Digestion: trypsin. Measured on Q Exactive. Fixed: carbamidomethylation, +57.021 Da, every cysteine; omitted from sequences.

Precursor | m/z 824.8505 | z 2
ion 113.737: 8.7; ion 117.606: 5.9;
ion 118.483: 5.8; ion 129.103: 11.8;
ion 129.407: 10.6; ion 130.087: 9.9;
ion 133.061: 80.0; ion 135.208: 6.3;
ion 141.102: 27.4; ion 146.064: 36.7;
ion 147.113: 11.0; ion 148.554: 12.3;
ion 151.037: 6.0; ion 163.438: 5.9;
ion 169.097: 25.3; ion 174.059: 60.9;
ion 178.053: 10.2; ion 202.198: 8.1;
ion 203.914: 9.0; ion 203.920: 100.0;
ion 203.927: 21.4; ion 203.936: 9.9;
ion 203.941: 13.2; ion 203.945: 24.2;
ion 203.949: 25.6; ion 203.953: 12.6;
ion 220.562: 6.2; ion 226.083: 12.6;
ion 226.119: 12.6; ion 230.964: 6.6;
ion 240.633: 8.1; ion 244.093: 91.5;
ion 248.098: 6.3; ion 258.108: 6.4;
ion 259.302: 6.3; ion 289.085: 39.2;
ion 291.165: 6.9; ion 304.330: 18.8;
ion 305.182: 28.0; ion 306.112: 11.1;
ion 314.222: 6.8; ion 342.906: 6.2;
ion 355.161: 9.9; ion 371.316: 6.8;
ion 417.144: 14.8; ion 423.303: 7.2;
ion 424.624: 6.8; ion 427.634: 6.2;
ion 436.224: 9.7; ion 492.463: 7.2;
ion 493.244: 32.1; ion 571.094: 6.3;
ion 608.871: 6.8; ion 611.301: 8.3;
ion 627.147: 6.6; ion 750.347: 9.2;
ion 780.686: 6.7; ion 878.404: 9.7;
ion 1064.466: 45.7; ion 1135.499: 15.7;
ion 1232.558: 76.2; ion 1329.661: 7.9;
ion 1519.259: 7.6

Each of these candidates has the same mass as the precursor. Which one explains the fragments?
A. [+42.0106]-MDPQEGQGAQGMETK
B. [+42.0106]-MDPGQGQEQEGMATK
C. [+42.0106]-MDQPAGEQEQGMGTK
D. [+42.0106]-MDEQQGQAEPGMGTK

[+42.0106]-MDQPAGEQEQGMGTK, choice C. The counts of b and y ions that match are 4 for A, 3 for B, 12 for C and 6 for D.

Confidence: near certain
Annotated peaks: 129.103 is y1-H2O | 130.087 is y1-NH3 | 146.064 is a1 | 147.113 is y1 | 174.059 is b1 | 226.119 is PAG internal | 258.108 is AGE internal | 289.085 is b2 | 305.182 is y3 | 355.161 is PAGE internal | 417.144 is b3 | 436.224 is y4 | 493.244 is y5 | 750.347 is y7 | 878.404 is y8 | 1064.466 is y10 | 1135.499 is y11 | 1232.558 is y12